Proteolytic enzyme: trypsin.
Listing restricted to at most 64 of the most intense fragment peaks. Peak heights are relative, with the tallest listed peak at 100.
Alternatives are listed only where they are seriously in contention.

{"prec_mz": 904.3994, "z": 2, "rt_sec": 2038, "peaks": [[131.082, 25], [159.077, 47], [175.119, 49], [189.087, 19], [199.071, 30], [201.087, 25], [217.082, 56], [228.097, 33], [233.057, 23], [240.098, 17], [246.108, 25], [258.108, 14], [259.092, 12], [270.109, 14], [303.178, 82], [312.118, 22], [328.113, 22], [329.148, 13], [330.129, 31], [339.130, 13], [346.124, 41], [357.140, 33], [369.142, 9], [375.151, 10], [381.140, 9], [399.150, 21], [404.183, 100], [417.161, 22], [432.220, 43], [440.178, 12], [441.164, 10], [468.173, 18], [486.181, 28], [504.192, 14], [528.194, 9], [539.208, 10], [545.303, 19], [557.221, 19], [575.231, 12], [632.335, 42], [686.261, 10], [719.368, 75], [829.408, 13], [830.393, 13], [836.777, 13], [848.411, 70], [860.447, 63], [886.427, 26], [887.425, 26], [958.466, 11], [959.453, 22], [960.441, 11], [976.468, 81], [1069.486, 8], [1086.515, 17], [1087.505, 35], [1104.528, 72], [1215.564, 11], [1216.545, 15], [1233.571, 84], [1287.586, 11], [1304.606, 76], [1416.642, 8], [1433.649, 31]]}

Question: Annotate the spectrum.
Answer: 175.119 (y1 +R), 303.178 (y2 +Q), 432.220 (y3 +E), 545.303 (y4 +L), 632.335 (y5 +S), 719.368 (y6 +S), 848.411 (y7 +E), 976.468 (y8 +Q), 1104.528 (y9 +Q), 1233.571 (y10 +E), 1304.606 (y11 +A), 1433.649 (y12 +E), 159.077 (b2 +SA), 246.108 (b3 +S), 375.151 (b4 +E), 504.192 (b5 +E), 575.231 (b6 +A), 830.393 (y7-H2O), 958.466 (y8-H2O), 1086.515 (y9-H2O), 1087.505 (y9-NH3), 1215.564 (y10-H2O), 1216.545 (y10-NH3), 1287.586 (y11-NH3), 228.097 (b3-H2O), 357.140 (b4-H2O), 486.181 (b5-H2O), 557.221 (b6-H2O), 686.261 (b7-H2O), 131.082 (a2), 189.087 (SE-CO internal), 199.071 (SE-H2O internal), 201.087 (EA internal), 217.082 (SE internal), 240.098 (EQ-H2O internal), 258.108 (EQ internal), 259.092 (EE internal), 312.118 (EEA-H2O internal), 328.113 (SEE-H2O internal), 329.148 (AEQ internal), 330.129 (EEA internal), 346.124 (SEE internal), 417.161 (ASEE internal)

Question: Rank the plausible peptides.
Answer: SASEEAEQQESSLEQR
Conf.: almost certain, 99%

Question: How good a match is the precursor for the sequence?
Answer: The calculated m/z comes out at 904.4007, for an error of -1.4 ppm.

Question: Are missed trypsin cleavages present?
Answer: The peptide contains none.

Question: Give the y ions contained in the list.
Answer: y1, y2, y3, y4, y5, y6, y7, y8, y9, y10, y11 and y12.